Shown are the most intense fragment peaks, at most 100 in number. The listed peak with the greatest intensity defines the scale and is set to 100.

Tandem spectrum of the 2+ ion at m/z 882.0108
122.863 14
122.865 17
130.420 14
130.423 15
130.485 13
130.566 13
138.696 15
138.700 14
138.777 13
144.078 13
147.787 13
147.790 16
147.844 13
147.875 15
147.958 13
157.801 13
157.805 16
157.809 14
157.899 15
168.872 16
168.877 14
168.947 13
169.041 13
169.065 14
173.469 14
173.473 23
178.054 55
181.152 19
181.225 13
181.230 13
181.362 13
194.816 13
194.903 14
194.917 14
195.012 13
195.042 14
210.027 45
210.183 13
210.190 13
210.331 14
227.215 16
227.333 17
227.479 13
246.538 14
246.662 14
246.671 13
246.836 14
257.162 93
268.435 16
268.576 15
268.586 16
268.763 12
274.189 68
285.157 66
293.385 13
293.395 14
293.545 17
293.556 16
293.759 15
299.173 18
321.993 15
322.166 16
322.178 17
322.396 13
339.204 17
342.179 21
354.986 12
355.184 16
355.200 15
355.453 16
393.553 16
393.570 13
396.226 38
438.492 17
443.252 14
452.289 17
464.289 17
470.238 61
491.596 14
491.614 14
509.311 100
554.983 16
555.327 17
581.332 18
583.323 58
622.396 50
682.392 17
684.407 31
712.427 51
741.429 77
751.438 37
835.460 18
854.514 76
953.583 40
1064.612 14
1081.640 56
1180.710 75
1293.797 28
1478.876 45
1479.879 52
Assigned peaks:
257.162	a2
741.429	y7
854.514	y8
1180.710	y11
274.189	y2
285.157	b2
470.238	b4
583.323	b5
1081.640	y10
1479.879	y14 isotope
1478.876	y14
953.583	y9
684.407	y6
1293.797	y12
342.179	b3
299.173	int. IGQ
682.392	b6
555.327	a5
1064.612	y10-NH3
144.078	a1
Sequence: (+57.02)-NIGQIVQVIGPVVDVR
ID confidence: 70%
Not ruled out: none of these 30%
Observed mass: 1762.007 Da

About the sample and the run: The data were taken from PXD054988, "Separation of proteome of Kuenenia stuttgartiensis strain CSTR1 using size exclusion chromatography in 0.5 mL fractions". Organism of origin: Candidatus Kuenenia stuttgartensis. The protease here was trypsin. Instrument: Orbitrap Fusion (fragmentation by HCD).